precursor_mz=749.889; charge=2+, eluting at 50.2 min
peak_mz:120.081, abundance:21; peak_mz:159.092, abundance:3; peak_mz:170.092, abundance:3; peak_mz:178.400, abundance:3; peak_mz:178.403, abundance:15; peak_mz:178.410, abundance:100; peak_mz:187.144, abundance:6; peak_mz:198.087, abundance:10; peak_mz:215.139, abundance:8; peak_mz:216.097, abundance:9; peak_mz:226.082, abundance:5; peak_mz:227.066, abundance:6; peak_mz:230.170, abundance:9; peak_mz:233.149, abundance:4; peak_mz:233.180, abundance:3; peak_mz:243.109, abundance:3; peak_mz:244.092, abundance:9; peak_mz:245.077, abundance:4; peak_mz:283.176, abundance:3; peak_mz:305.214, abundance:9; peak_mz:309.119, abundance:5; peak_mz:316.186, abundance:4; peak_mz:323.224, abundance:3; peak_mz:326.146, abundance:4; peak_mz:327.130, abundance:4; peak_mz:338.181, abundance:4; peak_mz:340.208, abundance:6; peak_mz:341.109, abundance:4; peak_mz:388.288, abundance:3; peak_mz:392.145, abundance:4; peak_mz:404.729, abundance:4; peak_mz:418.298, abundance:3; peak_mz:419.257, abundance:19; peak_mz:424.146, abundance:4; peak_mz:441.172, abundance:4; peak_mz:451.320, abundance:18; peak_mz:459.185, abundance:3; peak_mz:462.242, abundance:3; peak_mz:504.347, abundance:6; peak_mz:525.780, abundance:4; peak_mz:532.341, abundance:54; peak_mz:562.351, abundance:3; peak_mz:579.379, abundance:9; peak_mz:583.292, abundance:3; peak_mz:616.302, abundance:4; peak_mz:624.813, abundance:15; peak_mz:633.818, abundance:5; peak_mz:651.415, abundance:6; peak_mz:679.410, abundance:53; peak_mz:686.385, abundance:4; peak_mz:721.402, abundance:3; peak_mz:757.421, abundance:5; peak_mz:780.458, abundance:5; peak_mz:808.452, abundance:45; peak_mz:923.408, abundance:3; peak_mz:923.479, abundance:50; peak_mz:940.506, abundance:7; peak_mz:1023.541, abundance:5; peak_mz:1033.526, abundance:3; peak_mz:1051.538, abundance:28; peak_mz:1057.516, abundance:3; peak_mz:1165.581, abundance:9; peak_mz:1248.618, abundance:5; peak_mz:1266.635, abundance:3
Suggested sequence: [+304.2071]-NLFEDQNTLT (confident, 99%)
Modified residues: a TMTpro tag on the N-terminus
Elemental formula: C59[13C]7H104N14[15N]2O23
Cleavages seen: 8 of 9
Protein's organism: Homo sapiens
Precursor neutral mass: 1497.763 Da
Cleavage: one end was not made by the enzyme
Order not fixed by the main ion series: L9-T10
Assignments:
ion	m/z
y2 +LT	233.149
b1 +[+304.2071]-N	419.257
b2 +L	532.341
b3 +F	679.410
b4 +E	808.452
b5 +D	923.479
b6 +Q	1051.538
b7 +N	1165.581
b8 +T	1266.635
y2-H2O	215.139
y3-H2O	316.186
b6-H2O	1033.526
b8-H2O	1248.618
a2	504.347
a3	651.415
a4	780.458
a6	1023.541
NT-H2O internal	198.087
NT internal	216.097
ED-H2O internal	227.066
QN internal	243.109
DQ internal	244.092
ED internal	245.077
FED internal	392.145
DQNT internal	459.185
imm. F	120.081
tag ion	305.214

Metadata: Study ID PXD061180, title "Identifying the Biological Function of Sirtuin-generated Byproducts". The sample derives from Homo sapiens. The sample: strain: HCT116; material: cell lysate; extract: soluble fraction after 48-58 °C heat gradient; multiplexed treatments: water control, O-acetyl-ADP-ribose, ADP-ribose, nicotinamide, NAD, AMP (1 mM each). The proteins were cleaved with trypsin. Instrument: Orbitrap Fusion Lumos (fragmentation by HCD).